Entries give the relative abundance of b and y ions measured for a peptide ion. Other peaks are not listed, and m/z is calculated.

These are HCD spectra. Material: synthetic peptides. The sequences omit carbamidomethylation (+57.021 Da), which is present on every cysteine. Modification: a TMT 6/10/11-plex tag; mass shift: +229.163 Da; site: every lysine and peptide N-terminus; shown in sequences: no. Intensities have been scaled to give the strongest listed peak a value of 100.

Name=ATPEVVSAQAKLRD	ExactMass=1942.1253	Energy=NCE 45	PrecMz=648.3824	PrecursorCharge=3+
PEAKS
134.045(1) (y1)
290.146(5) (y2)
301.207(58) (b1)
402.255(68) (b2)
416.266(3) (y5++)
480.295(2) (y6++)
515.814(3) (y7++)
559.330(5) (y8++)
608.864(3) (y9++)
628.350(100) (b4)
658.398(6) (y10++)
722.920(2) (y11++)
727.419(40) (b5)
760.488(4) (y4)
771.446(16) (y12++)
821.970(2) (y13++)
826.487(6) (b6)
827.501(6) (b12++)
831.525(5) (y5)
913.519(5) (b7)
959.584(7) (y6)
1030.621(9) (y7)
1117.653(23) (y8)
1216.721(12) (y9)
1315.790(5) (y10)
1444.832(3) (y11)
1541.885(4) (y12)

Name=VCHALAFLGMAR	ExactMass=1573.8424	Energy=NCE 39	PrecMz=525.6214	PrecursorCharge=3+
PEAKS
175.119(19) (y1)
246.156(2) (y2)
313.668(100) (b3++)
329.239(9) (b1)
349.186(73) (b4++)
377.197(2) (y3)
405.728(20) (b5++)
434.218(25) (y4)
441.247(16) (b6++)
489.269(44) (b2)
514.781(1) (b7++)
547.302(19) (y5)
626.328(18) (b3)
694.370(23) (y6)
697.365(9) (b4)
765.408(38) (y7)
810.449(2) (b5)
878.492(20) (y8)
881.486(2) (b6)
949.529(7) (y9)

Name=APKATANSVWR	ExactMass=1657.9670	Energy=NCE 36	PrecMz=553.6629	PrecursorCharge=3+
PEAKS
175.119(66) (y1)
301.207(56) (b1)
361.198(6) (y2)
378.263(8) (b3++)
413.781(10) (b4++)
460.267(3) (y3)
464.305(12) (b5++)
499.824(15) (b6++)
547.299(23) (y4)
556.845(32) (b7++)
600.361(67) (b8++)
631.364(5) (y9++)
649.895(42) (b9++)
661.342(6) (y5)
679.891(100) (y10++)
732.379(9) (y6)
742.935(16) (b10++)
833.426(8) (y7)
904.464(13) (y8)
1199.715(2) (b8)

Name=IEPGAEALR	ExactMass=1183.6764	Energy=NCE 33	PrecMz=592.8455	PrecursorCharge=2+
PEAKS
175.119(55) (y1)
288.203(2) (y2)
343.254(36) (b1)
359.240(36) (y3)
472.297(73) (b2)
488.283(2) (y4)
559.320(2) (y5)
569.350(1) (b3)
616.341(4) (y6)
626.371(8) (b4)
697.408(18) (b5)
713.394(100) (y7)
826.451(45) (b6)
842.437(40) (y8)
897.488(45) (b7)
1010.572(23) (b8)

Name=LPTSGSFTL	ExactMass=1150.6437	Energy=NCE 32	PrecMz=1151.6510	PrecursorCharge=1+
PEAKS
233.150(2) (y2)
343.254(100) (b1)
380.218(2) (y3)
440.307(6) (b2)
541.355(15) (b3)
611.304(2) (y6)
628.387(14) (b4)
685.408(11) (b5)
712.351(1) (y7)
772.440(22) (b6)
809.404(47) (y8)
919.509(13) (b7)
1020.556(13) (b8)

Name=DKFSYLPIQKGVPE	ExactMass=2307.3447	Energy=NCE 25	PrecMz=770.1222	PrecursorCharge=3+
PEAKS
245.113(68) (y2)
548.832(18) (y8++)
550.313(14) (b5++)
606.855(100) (b6++)
655.381(9) (b7++)
711.924(18) (b8++)
758.461(5) (y5)
775.953(9) (b9++)
886.520(5) (y6)
983.092(5) (b11++)
1032.627(50) (b12++)
1096.656(23) (y8)
1212.703(9) (b6)

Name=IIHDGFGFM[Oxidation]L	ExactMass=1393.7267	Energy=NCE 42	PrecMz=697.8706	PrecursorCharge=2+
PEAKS
132.102(1) (y1)
279.137(14) (y2)
343.254(49) (b1)
383.226(100) (b5++)
456.338(61) (b2)
456.761(16) (b6++)
485.271(53) (b7++)
558.806(1) (b8++)
593.397(14) (b3)
708.424(16) (b4)
765.446(10) (b5)
912.514(4) (b6)
969.536(6) (b7)

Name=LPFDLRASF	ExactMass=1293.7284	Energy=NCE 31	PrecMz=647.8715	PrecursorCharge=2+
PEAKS
166.086(2) (y1)
253.118(3) (y2)
343.254(42) (b1)
476.748(2) (y8++)
480.257(1) (y4)
486.297(8) (b6++)
521.816(2) (b7++)
565.332(4) (b8++)
587.375(3) (b3)
593.341(100) (y5)
702.402(87) (b4)
708.367(2) (y6)
815.486(3) (b5)
855.436(2) (y7)
952.489(69) (y8)

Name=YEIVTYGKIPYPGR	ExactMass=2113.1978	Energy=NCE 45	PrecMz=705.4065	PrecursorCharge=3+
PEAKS
175.119(44) (y1)
232.140(3) (y2)
329.193(39) (y3)
393.234(34) (b1)
492.257(8) (y4)
522.276(100) (b2)
558.840(2) (y8++)
589.309(52) (y5)
635.360(54) (b3)
640.372(3) (y9++)
690.896(1) (y10++)
702.393(9) (y6)
706.913(19) (b8++)
734.429(28) (b4)
740.430(2) (y11++)
763.455(4) (b9++)
835.476(13) (b5)
998.540(4) (b6)
1055.561(4) (b7)
1116.673(4) (y8)
1279.736(3) (y9)
1380.784(4) (y10)
1479.852(2) (y11)

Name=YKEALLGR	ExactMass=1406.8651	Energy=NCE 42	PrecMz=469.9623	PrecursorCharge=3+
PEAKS
175.119(65) (y1)
232.140(14) (y2)
345.224(15) (y3)
375.749(11) (b2++)
440.271(100) (b3++)
458.309(12) (y4)
475.789(89) (b4++)
529.346(37) (y5)
532.331(44) (b5++)
588.873(6) (b6++)
617.384(10) (b7++)
658.388(11) (y6)
879.534(7) (b3)
950.571(5) (b4)